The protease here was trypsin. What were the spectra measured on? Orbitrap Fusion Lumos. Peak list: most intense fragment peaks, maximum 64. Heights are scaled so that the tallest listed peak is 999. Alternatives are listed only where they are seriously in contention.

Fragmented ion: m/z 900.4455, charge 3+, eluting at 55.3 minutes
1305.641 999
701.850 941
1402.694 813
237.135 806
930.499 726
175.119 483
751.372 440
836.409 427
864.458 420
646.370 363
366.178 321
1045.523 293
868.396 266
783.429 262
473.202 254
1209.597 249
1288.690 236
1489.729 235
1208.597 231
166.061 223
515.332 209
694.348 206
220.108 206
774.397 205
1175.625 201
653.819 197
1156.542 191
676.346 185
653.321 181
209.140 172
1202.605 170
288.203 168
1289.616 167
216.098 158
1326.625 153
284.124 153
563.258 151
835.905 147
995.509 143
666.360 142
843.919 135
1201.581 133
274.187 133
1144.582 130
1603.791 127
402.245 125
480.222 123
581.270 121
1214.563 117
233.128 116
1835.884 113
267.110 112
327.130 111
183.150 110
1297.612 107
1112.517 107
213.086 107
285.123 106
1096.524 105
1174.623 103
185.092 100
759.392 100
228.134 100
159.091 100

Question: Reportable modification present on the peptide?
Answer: The answer is no.

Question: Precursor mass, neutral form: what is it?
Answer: Mass (neutral) 2698.315 Da, computed as (m/z − 1.00728) × 3.

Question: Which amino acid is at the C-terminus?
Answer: R, arginine.

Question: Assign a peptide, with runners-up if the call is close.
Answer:
1) LHENTIGVMTNSPPYDFHMLNLR | 99%

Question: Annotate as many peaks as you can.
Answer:
- y1, 175.119
- int SP, 185.092
- int NT, 216.098
- int LN, 228.134
- int HE, 267.110
- y2, 288.203
- y3, 402.245
- int PPYD, 473.202
- y4, 515.332
- y5, 646.370
- y10(2+), 653.321
- y10(2+) M+1, 653.819
- y11(2+), 701.850
- y6, 783.429
- b8, 864.458
- y7, 930.499
- b9, 995.509
- y8, 1045.523
- y9, 1208.597
- y9 M+1, 1209.597
- b12, 1297.612
- y10, 1305.641
- y11, 1402.694
- y12, 1489.729
- y13, 1603.791

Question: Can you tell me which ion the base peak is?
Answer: m/z 1305.641, ion y10, the last 10 residues (PYDFHMLNLR), charge 1+.

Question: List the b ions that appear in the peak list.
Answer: b8, b9 and b12.

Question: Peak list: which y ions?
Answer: y1, y2, y3, y4, y5, y6, y7, y8, y9, y10, y11, y12 and y13.